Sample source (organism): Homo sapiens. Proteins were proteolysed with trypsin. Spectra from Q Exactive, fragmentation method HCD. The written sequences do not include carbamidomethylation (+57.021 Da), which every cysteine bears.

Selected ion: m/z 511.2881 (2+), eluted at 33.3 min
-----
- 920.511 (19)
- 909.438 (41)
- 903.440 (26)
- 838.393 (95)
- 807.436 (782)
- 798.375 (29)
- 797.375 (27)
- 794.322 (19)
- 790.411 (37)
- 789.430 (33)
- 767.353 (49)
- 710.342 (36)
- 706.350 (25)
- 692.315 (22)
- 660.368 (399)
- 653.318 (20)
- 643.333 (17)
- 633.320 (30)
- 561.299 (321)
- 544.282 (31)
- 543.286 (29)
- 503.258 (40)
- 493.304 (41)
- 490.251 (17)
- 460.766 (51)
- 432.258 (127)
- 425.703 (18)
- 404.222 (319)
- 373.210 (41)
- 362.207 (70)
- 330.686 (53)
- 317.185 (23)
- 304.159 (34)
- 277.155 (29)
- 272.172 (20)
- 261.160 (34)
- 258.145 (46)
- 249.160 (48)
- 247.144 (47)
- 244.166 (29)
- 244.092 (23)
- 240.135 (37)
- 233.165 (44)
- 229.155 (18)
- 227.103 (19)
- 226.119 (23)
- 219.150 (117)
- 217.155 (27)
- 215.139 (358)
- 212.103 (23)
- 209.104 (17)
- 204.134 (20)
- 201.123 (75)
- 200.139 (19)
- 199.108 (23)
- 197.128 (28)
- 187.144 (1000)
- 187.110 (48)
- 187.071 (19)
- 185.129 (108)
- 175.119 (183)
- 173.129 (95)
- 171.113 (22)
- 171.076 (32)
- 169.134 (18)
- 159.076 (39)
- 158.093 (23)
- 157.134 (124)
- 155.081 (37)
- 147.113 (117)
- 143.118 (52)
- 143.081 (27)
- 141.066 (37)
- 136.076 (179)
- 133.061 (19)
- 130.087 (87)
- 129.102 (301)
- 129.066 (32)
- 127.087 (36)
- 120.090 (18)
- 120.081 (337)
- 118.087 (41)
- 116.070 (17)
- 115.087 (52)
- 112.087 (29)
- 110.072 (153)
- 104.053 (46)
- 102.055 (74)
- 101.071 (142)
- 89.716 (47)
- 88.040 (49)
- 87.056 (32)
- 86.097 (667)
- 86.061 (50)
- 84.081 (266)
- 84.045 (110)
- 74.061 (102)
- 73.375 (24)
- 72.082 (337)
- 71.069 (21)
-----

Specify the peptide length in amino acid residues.
Its length is 8 residues.

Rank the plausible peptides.
TLFVEKER
Reliability: 99%

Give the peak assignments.
| m/z | ion |
|---|---|
| 187.144 | a(2) |
| 807.436 | y(6) |
| 86.097 | imm(L/I) |
| 660.368 | y(5) |
| 215.139 | b(2) |
| 120.081 | imm(F) |
| 72.082 | imm(V) |
| 561.299 | y(4) |
| 404.222 | y(6)^2+ |
| 84.081 | imm(K-NH3) |
| 175.119 | y(1) |
| 432.258 | y(3) |
| 219.150 | int(FV-CO) |
| 84.045 | imm(E-H2O) |
| 74.061 | a(1) |
| 102.055 | imm(E) |
| 362.207 | b(3) |
| 330.686 | y(5)^2+ |
| 460.766 | y(7)^2+ |
| 247.144 | int(FV) |
| 258.145 | int(EK) |
| 233.165 | int(LF-CO) |
| 240.135 | int(EK-H2O) |
| 790.411 | y(6)-NH3 |
| 261.160 | int(LF) |
| 304.159 | y(2) |
| 789.430 | y(6)-H2O |
| 543.286 | y(4)-H2O |
| 112.087 | imm(R-NH3) |
| 197.128 | b(2)-H2O |
| 158.093 | y(1)-NH3 |

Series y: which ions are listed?
y1, y2, y3, y4, y5, y6 and y7.

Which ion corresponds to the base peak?
You are looking at a(2) at m/z 187.144, which corresponds to the first 2 residues (TL), charge 1+, minus CO.